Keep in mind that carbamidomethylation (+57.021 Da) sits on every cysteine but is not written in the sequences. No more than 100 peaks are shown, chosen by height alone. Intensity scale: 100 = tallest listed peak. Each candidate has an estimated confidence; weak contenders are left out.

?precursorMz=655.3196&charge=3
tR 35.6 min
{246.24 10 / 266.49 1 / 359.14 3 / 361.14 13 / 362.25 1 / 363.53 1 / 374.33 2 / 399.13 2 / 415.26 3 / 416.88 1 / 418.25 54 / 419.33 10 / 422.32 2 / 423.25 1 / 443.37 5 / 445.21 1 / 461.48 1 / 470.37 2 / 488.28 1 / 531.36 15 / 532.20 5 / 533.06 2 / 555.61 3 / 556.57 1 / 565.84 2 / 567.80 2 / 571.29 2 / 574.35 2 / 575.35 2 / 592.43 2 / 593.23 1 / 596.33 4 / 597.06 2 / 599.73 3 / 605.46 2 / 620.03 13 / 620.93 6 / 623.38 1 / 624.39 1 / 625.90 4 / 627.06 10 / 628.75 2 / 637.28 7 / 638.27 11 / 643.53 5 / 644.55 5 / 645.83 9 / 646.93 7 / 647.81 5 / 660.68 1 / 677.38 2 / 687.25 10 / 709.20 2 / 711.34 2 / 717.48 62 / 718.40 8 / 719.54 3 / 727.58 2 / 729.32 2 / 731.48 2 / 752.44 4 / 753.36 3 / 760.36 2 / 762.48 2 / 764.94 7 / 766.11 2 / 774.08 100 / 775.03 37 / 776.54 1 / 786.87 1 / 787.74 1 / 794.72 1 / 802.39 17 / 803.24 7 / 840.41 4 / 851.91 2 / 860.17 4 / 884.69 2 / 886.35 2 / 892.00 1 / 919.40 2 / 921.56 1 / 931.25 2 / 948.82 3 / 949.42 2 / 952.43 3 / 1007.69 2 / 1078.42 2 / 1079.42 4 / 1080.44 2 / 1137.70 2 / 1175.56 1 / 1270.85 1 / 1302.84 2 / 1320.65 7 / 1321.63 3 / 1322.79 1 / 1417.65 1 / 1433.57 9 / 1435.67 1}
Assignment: EIAFMGGDGAELELIGDAR
How sure: near certain, 99%
Modified residues: none
Formula: C84H134N22O30S
Calculated monoisotopic mass: 1962.9357 Da
Precursor mass error: +0.7 ppm
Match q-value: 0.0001
Neutral mass: 1962.937 Da
Residues the ladder does not order: E1-F4, G6-E11, A18-R19
Matched peaks:
mz,ion
246.24,y2
361.14,y3
362.25,y3 iso1
418.25,y4
419.33,y4 iso1
443.37,b4-H2O
531.36,y5
532.20,y5 iso1
574.35,b5-H2O
596.33,b12^2
687.25,y14^2
717.48,b14^2
752.44,y15^2
764.94,b15-H2O^2
774.08,b15^2
802.39,b16^2
860.17,b17^2
1078.42,b11
1320.65,b13
1321.63,b13 iso1
1433.57,b14

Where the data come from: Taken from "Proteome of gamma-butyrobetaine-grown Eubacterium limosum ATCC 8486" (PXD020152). The sample was sourced from Eubacterium limosum. Conditions of this sample: strain: ATCC 8486; genome: CP019962.1; material: cells; treatment: gamma-butyrobetaine as growth substrate; dose: 50 mM; medium: defined anaerobic low salt medium. The protease used was trypsin. The mass spectrometer used for acquisition was Orbitrap Fusion. Expect fragment mass errors of up to 0.5 m/z.